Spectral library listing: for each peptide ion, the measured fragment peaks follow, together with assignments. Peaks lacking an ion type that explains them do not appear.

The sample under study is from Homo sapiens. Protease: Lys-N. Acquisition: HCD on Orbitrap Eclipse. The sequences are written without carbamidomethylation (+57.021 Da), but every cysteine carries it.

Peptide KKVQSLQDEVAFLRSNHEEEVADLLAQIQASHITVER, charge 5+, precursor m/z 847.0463
120.0807 174 F immonium
129.1024 838 b2^2
175.1194 160 y1
239.1886 167 b2-H2O
356.2701 177 b3
504.2776 401 y4
613.8510 165 b11^2
661.0237 200 b17^3
676.8674 659 y12^2
733.4081 584 y13^2
747.0549 384 b19^3
754.4175 282 y6
790.0751 652 b20^3
823.0903 559 b21^3
841.4546 545 y7
882.9831 408 y16^2
883.4896 669 y16^2 isotope
885.1134 673 b23^3
912.4951 262 y8
1022.5259 321 y9-H2O
1040.5524 999 y9
1153.6279 327 y10
1352.7300 275 y12
Posterior probability: 0.99

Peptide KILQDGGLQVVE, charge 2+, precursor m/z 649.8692
130.0499 59 y1-H2O
148.0602 316 y1
171.1481 100 internal VV-CO
199.1439 101 internal VV
200.1401 57 internal QV-CO
228.1335 46 internal QV
242.1511 59 internal LQ
242.1857 27 b2
247.1286 415 y2
343.1631 47 internal DGGL
355.2704 70 b3
413.2455 68 b8^2
466.3002 28 b4-NH3
468.7619 39 b9-NH3^2
477.2746 109 b9^2
483.3243 45 b4
518.2915 26 b10-NH3^2
526.8085 60 b10^2
598.3616 75 b5
694.3931 28 b7-H2O
712.3952 480 b7
797.4882 55 a8
825.4789 441 b8
925.5470 68 a9
935.5185 41 b9-H2O
936.5165 95 b9-NH3
953.5383 999 b9
1024.6178 117 a10
1034.5988 49 b10-H2O
1035.5713 84 b10-NH3
1052.6079 551 b10
1151.6628 37 b11
Posterior probability: 0.99